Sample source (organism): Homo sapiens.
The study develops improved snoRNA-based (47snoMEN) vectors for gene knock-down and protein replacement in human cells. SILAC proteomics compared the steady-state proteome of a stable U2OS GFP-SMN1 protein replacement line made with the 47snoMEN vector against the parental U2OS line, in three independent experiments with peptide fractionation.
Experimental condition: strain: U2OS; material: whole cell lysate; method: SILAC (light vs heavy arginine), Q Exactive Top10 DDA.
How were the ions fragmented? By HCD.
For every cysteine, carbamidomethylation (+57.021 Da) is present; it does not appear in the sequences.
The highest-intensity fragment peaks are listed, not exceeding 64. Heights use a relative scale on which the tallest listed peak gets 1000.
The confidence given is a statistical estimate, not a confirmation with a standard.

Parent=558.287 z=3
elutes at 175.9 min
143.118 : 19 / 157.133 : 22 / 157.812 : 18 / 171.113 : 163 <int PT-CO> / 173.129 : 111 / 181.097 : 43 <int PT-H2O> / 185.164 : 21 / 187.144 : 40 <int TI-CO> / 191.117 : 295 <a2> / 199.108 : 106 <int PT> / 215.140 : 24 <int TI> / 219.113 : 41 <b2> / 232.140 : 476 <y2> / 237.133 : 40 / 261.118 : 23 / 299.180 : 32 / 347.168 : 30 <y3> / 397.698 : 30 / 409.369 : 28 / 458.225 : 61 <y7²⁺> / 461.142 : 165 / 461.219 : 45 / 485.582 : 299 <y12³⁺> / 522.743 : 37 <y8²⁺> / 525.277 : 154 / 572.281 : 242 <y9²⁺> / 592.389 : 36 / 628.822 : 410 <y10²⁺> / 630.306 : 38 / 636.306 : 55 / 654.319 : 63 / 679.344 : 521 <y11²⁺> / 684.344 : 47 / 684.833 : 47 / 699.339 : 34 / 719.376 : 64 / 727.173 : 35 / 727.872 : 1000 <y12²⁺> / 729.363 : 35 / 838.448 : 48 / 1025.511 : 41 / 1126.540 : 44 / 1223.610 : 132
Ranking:
1. AFPTIVEREPWDGR, 0.99
Modifications: none
Elemental formula: C76H113N21O22
Theoretical neutral mass: 1671.8369 Da
Explained intensity: 73%
Protein: Protein disulfide-isomerase A6 (PDIA6, Q15084)
Protein's organism: Homo sapiens
Measured neutral mass: 1671.839 Da
Order not fixed by the main ion series: A1-F2, R8-W11, G13-R14